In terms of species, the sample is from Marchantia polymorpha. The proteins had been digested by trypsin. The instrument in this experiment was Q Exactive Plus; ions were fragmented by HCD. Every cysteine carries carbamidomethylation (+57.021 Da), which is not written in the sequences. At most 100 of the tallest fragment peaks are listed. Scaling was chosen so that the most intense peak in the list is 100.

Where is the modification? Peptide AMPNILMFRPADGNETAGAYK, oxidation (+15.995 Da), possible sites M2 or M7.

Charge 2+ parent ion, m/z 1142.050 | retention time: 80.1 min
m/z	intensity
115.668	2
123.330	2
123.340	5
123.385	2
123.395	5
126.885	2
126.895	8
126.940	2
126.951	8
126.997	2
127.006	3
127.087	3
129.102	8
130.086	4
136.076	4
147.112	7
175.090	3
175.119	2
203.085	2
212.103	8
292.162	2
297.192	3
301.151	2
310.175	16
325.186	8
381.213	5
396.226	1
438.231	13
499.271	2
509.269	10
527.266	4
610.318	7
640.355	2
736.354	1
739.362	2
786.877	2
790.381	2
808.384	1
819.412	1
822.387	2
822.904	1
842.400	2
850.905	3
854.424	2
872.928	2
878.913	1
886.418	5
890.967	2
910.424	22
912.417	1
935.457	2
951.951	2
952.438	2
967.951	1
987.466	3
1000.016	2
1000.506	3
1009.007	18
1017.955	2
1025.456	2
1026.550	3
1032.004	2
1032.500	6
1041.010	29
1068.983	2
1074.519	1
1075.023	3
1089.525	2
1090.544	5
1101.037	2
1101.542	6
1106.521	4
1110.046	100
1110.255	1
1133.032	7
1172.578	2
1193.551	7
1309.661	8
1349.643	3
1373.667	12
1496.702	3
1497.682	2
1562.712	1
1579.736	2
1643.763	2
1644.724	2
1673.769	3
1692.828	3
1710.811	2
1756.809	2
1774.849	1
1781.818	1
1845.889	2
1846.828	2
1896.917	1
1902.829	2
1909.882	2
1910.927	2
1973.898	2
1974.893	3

So it is M7: AMPNILM[Oxidation]FRPADGNETAGAYK. Putting the modification on M7 matches b5 at 527.266, y15++ at 822.387 and y19++ at 1041.010; putting it on M2 does not.

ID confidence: 0.99
Assigned peaks:
p-CH4SO++: 1110.046
y19++: 1041.010
y9: 910.424
y19-CH4SO++: 1009.007
y2: 310.175
y4: 438.231
b12: 1373.667
y5: 509.269
int. PNI: 325.186
int. PN: 212.103
y1-H2O: 129.102
b12-CH4SO: 1309.661
y6: 610.318
y1: 147.112
p-H2O++: 1133.032
y12: 1193.551
y19-NH3++: 1032.500
y3: 381.213
b9: 1090.544
b5: 527.266
y1-NH3: 130.086
imm. Y: 136.076
y20++: 1106.521
b9-CH4SO: 1026.550
b15: 1673.769
b19 M+1: 1974.893
y16-CH4SO: 1692.828
b19++: 987.466
y14: 1496.702
y13: 1349.643
a2: 175.090
b20++: 1068.983
y16: 1756.809
b18++: 951.951
y15-CH4SO: 1579.736
y15++: 822.387
b17: 1845.889
b2: 203.085
b19: 1973.898
y19-H2O++: 1032.004
y7: 739.362
y2-H2O: 292.162
y15-CH4SO++: 790.381
b6: 640.355
y17++: 935.457
int. TAGA: 301.151
y10: 1025.456
y15: 1643.763
a5: 499.271
b16: 1774.849
y16++: 878.913